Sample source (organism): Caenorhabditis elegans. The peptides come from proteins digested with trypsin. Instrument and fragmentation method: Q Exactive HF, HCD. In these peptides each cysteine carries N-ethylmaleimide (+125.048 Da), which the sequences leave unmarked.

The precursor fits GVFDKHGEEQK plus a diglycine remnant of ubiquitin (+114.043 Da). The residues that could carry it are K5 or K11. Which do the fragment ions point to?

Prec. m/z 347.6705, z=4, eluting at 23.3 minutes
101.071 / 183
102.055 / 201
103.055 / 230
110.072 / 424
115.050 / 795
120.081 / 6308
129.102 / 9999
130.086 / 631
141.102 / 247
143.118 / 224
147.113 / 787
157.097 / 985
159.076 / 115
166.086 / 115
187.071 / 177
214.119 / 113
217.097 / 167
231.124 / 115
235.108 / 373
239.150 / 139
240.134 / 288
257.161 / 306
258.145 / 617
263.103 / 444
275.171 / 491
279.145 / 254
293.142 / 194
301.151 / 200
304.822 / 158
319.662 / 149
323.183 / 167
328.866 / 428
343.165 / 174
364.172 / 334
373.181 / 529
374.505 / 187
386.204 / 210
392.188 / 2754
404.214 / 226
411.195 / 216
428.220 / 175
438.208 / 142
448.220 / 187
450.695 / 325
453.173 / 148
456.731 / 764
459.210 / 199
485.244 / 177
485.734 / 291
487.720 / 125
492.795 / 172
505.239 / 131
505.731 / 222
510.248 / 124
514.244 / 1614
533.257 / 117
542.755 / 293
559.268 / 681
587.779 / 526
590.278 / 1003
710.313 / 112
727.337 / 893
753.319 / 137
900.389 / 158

The modification resides on K5; written in full, GVFDK[GG]HGEEQK. K5, not K11, is consistent with y1 at 147.113, y5 at 590.278 and y6 at 727.337.

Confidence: 0.99
Matched peaks: 129.102 (a2) | 120.081 (imm. F) | 590.278 (y5) | 157.097 (b2) | 727.337 (y6) | 147.113 (y1) | 130.086 (y1-NH3) | 258.145 (y2-NH3) | 275.171 (y2) | 263.103 (int(FD)) | 110.072 (imm. H) | 235.108 (int(FD-CO)) | 364.172 (y6++) | 257.161 (y2-H2O) | 542.755 (y8++) | 404.214 (y3) | 411.195 (y9+++) | 386.204 (y3-H2O) | 102.055 (imm. E) | 101.071 (imm. Q) | 187.071 (int(GE)) | 485.244 (y7++) | 343.165 (precursor-H2O++++) | 453.173 (int(HGEE)) | 505.239 (int(FDK[GG])) | 533.257 (y4) | 159.076 (int(GE-CO)) | 710.313 (y6-NH3)